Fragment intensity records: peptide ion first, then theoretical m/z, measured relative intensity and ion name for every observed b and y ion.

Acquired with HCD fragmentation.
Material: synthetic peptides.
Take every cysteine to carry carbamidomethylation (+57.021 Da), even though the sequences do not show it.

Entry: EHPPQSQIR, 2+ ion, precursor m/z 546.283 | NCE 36
825.458 <100%> y7
413.233 <66%> y7^2
267.109 <40%> b2
728.405 <37%> y6
364.706 <26%> y6^2
631.352 <6%> y5
503.294 <6%> y4
175.119 <5%> y1
364.162 <4%> b3
481.762 <3%> y8^2
288.203 <1%> y2

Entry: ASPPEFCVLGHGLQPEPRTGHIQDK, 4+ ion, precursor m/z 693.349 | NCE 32
839.089 <100%> y22^3
526.286 <93%> y9^2
788.416 <59%> y14^2
871.439 <56%> y23^3
639.333 <39%> y11^2
885.456 <32%> y16^2
262.140 <22%> y2
147.113 <21%> y1
159.076 <19%> b2
941.998 <18%> y17^2
856.945 <17%> y15^2
1277.660 <17%> y11
571.632 <15%> y15^3
390.198 <15%> y3
763.723 <14%> y20^3
590.640 <10%> y16^3
640.341 <10%> y5
759.905 <9%> y13^2
806.738 <8%> y21^3
661.357 <7%> y18^3
590.807 <6%> y10^2

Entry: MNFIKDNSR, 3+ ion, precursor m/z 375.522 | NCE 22
497.259 <100%> y8^2
440.238 <56%> y7^2
619.316 <25%> y5
366.704 <19%> y6^2
491.221 <18%> y4
376.194 <17%> y3
310.162 <12%> y5^2
732.400 <11%> y6
246.091 <11%> b2
175.119 <4%> y1
262.151 <2%> y2
393.159 <2%> b3

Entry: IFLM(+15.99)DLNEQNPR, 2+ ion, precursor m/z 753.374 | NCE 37
985.470 <100%> y8
261.160 <96%> b2
757.359 <72%> y6
870.443 <67%> y7
272.172 <55%> y2
514.273 <32%> y4
643.316 <31%> y5
175.119 <22%> y1
1132.505 <22%> y9
386.215 <18%> y3
374.244 <11%> b3
1245.589 <9%> y10

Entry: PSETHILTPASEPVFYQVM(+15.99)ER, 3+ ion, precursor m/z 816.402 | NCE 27
592.792 <100%> y9^2
988.456 <79%> y7
879.457 <58%> b8
1184.577 <57%> y9
841.387 <55%> y6
1263.622 <50%> b12
678.324 <37%> y5
778.409 <33%> b7
680.841 <30%> b13^2
550.265 <25%> y4
665.325 <24%> b6
632.314 <24%> b12^2
784.874 <21%> y13^2
1087.524 <17%> y8
524.277 <16%> b10^2
451.197 <15%> y3
730.375 <15%> b14^2
1047.547 <15%> b10
567.793 <14%> b11^2
552.241 <12%> b5
1134.579 <9%> b11
494.731 <9%> y7^2
314.135 <7%> b3
803.909 <7%> b15^2
175.119 <6%> y1
440.232 <6%> b8^2
304.162 <5%> y2
1459.743 <4%> b14
949.470 <4%> b17^2
885.441 <4%> b16^2
185.092 <4%> b2
421.197 <4%> y6^2
488.759 <4%> b9^2
976.510 <4%> b9